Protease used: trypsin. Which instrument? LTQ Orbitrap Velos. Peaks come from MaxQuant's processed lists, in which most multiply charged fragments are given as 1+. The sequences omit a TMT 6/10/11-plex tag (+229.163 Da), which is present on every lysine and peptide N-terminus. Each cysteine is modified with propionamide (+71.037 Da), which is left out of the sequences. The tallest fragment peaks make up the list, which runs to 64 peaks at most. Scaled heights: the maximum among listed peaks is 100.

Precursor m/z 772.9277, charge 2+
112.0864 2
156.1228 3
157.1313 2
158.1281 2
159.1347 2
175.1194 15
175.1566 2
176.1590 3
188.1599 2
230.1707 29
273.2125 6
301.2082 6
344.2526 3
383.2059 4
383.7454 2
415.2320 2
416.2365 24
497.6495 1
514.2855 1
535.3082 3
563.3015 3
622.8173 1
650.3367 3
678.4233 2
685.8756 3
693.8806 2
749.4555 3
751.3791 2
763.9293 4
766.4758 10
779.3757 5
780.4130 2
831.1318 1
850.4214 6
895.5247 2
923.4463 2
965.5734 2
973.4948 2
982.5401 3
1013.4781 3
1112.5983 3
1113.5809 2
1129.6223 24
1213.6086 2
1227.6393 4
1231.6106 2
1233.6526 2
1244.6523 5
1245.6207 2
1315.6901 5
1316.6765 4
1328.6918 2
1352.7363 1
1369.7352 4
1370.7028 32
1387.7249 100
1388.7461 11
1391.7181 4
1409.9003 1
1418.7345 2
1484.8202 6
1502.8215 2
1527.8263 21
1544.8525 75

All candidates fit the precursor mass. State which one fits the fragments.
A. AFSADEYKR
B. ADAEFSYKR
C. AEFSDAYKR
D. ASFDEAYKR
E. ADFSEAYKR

ADFSEAYKR, choice E.

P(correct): 0.99
Peak annotations:
imm. R-NH3	112.09
y1	175.12
tag ion	230.17
a1	273.21
b1	301.21
y4++	383.75
b2	416.24
a3	535.31
b3	563.30
y8++	622.82
b4	650.34
y3-NH3	678.42
b8++	685.88
y4-NH3	749.46
a5	751.38
precursor-H2O++	763.93
y4	766.48
b5	779.38
b6	850.42
y5	895.52
y6	982.54
b7	1013.48
y7-NH3	1112.60
y7	1129.62
y8-NH3	1227.64
y8	1244.65
b8-H2O	1352.74
precursor	1544.85